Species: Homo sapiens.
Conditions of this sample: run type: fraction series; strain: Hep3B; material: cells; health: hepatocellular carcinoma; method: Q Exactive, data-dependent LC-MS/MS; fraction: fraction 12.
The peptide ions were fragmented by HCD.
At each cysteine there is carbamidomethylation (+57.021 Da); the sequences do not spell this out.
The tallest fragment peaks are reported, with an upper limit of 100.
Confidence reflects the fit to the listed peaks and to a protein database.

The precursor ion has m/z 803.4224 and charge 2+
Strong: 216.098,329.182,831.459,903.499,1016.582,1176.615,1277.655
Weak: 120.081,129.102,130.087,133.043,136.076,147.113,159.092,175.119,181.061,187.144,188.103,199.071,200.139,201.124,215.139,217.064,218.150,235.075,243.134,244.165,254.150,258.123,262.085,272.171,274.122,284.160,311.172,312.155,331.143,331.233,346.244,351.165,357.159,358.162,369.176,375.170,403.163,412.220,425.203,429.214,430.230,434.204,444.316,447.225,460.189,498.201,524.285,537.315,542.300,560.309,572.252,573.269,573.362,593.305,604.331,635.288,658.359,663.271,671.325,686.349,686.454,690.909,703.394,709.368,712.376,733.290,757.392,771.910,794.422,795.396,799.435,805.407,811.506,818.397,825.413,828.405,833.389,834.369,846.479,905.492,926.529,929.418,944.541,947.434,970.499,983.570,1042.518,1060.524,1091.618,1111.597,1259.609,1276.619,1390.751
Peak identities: 147.113 is y_1 | 218.150 is y_2 | 331.233 is y_3 | 444.316 is y_4 | 573.362 is y_5 | 846.479 is y_7 | 903.499 is y_8 | 1016.582 is y_9 | 1176.615 is y_10 | 1277.655 is y_11 | 1390.751 is y_12 | 216.098 is b_2 | 329.182 is b_3 | 430.230 is b_4 | 129.102 is y_1-H2O | 130.087 is y_1-NH3 | 200.139 is y_2-H2O | 201.124 is y_2-NH3 | 199.071 is b_2-NH3 | 311.172 is b_3-H2O | 312.155 is b_3-NH3 | 412.220 is b_4-H2O | 572.252 is b_5-H2O | 188.103 is a_2 | 794.422 is parent-H2O(2+) | 187.144 is internal-LT-CO | 215.139 is internal-LT | 243.134 is internal-LE | 262.085 is internal-TC | 274.122 is internal-CL | 331.143 is internal-CLG | 357.159 is internal-LTC-H2O | 375.170 is internal-LTC | 403.163 is internal-CLE | 460.189 is internal-GCLE | 133.043 is C(cam) immonium
ID: SQLTCLGCLELIAK
Chance of being right: 0.99
Runners-up: -
Modified residues: only the fixed ones | Precursor mass error: +2.3 ppm | Matched intensity: 59% | Bond coverage: 11 of 13 | Taxon: Homo sapiens | Neutral mass: 1604.830 Da | Residues the ladder does not order: S1-Q2, C8-L9